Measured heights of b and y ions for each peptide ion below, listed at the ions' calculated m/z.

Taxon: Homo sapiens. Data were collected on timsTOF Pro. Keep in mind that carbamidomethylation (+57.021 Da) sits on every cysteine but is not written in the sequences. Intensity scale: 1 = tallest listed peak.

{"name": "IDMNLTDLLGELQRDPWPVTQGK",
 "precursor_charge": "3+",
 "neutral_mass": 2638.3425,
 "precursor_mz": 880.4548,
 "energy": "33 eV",
 "msms": {"433.241": [1.000, "y4"],"456.751": [0.516, "y8++"],"474.202": [0.549, "b4"],"587.286": [0.595, "b5"],"592.315": [0.177, "y10++"],"629.362": [0.379, "y6"],"803.360": [0.667, "b7"],"805.918": [0.726, "y14++"],"862.460": [0.804, "y15++"],"912.494": [0.059, "y8"],"919.002": [0.131, "y16++"],"976.515": [0.843, "y17++"],"1006.001": [0.686, "b17++"],"1027.039": [0.706, "y18++"],"1027.521": [0.608, "y9"],"1029.529": [0.601, "b9"],"1206.123": [0.131, "y21++"]}}

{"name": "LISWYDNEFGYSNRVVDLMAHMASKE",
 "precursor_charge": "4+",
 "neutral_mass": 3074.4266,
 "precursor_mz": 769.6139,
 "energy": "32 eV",
 "msms": {"276.155": [0.306, "y2"],"314.207": [1.000, "b3"],"351.666": [0.589, "y6++"],"363.187": [0.116, "y3"],"500.287": [0.416, "b4"],"509.246": [0.844, "y9++"],"565.265": [0.410, "y5"],"663.350": [0.607, "b5"],"702.324": [0.399, "y6"],"773.361": [0.589, "y7"],"800.900": [0.607, "y14++"],"844.416": [0.283, "y15++"],"892.420": [0.266, "b7"],"904.402": [0.237, "y8"],"925.948": [0.647, "y16++"],"954.459": [0.422, "y17++"],"1027.993": [0.792, "y18++"],"1092.514": [0.526, "y19++"],"1149.536": [0.491, "y20++"],"1207.049": [0.330, "y21++"],"1231.581": [0.434, "y11"],"1288.581": [0.434, "y22++"]}}

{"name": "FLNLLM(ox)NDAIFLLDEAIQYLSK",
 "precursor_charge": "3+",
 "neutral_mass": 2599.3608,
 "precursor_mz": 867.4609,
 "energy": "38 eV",
 "msms": {"234.145": [0.759, "y2"],"347.229": [0.562, "y3"],"375.203": [0.727, "b3"],"488.287": [0.262, "b4"],"510.292": [1.000, "y4"],"601.371": [0.096, "b5"],"638.351": [0.508, "y5"],"646.858": [0.390, "y11++"],"720.393": [0.257, "y12++"],"748.406": [0.182, "b6"],"751.435": [0.406, "y6"],"822.472": [0.348, "y7"],"951.515": [0.326, "y8"],"977.476": [0.246, "b8"],"1048.513": [0.241, "b9"],"1066.542": [0.246, "y9"],"1161.597": [0.332, "b10"],"1179.626": [0.241, "y10"],"1308.666": [0.385, "b11"],"1439.778": [0.134, "y12"]}}

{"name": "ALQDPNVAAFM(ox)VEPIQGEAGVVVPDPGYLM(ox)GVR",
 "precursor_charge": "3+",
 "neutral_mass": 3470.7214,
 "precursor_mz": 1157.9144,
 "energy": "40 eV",
 "msms": {"560.776": [0.957, "y10++"],"591.328": [1.000, "y5"],"610.311": [0.536, "y11++"],"738.378": [0.386, "b7"],"908.466": [0.450, "y8"],"1035.538": [0.514, "y20++"],"1120.546": [0.514, "y10"],"1273.625": [0.293, "b12"]}}

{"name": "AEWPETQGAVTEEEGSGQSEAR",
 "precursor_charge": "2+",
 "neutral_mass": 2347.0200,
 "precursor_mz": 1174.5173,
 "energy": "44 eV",
 "msms": {"387.166": [1.000, "b3"],"714.309": [0.461, "b6"],"842.368": [0.867, "b7"],"1069.495": [0.625, "b10"],"1506.667": [0.383, "y15"]}}

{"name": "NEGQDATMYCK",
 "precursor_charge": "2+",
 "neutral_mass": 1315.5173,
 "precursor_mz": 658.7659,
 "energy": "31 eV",
 "msms": {"244.093": [1.000, "b2"],"307.143": [0.465, "y2"],"429.173": [0.324, "b4"],"470.207": [0.195, "y3"],"544.200": [0.303, "b5"],"601.247": [0.510, "y4"],"702.295": [0.112, "y5"],"716.285": [0.291, "b7"],"773.332": [0.208, "y6"],"888.359": [0.278, "y7"],"1016.418": [0.116, "y8"],"1073.439": [0.087, "y9"]}}